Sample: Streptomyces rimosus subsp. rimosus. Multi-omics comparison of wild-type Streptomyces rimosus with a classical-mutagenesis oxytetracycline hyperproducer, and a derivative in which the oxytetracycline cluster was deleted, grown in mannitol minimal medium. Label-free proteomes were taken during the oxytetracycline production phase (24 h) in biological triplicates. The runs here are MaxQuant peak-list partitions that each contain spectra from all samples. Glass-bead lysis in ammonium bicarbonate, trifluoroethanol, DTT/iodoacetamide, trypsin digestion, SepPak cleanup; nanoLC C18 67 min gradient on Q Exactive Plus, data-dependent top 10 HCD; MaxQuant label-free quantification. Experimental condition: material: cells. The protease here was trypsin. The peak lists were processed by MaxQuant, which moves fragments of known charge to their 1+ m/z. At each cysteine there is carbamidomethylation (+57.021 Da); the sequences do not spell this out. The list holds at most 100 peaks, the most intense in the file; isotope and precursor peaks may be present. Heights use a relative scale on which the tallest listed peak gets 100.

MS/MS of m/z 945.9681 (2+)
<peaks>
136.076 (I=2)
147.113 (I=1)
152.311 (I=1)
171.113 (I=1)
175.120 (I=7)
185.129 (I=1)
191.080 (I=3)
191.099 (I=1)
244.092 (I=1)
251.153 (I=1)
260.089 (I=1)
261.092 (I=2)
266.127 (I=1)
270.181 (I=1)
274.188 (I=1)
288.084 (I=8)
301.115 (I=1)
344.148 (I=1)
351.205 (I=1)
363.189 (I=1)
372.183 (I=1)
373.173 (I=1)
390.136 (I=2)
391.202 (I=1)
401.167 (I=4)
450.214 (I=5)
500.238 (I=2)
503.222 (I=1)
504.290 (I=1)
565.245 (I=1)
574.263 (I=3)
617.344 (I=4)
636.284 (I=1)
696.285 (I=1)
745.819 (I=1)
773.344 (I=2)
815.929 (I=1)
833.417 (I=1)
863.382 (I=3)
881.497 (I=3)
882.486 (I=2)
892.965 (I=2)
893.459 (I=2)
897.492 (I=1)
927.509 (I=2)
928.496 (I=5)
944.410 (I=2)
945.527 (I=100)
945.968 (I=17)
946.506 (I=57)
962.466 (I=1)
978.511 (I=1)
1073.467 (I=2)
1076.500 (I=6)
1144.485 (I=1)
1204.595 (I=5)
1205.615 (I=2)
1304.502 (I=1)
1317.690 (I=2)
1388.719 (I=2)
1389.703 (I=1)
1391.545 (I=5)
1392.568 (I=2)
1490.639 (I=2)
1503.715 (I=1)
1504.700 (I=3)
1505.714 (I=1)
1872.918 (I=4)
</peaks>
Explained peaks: 175.120 = y1; 617.344 = y6; 833.417 = y8; 962.466 = y9; 1076.500 = y10; 1204.595 = y11; 1317.690 = y12; 1388.719 = y13; 815.929 = y15(2+); 261.092 = b2; 390.136 = b3; 503.222 = b4; 574.263 = b5; 945.968 = precursor(2+); 244.092 = int DAG
Match: MEELALKNETDAGSVQR
Est. probability: 0.99
Close rivals: none found
Mods: none
Formula: C77H131N23O30S
Calculated mass: 1889.9153 Da
Intensity explained: 18%
Bond coverage: 10 of 16
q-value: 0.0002
Neutral mass: 1889.922 Da
Order not fixed by the main ion series: M1-E2, T10-D11, A12-Q16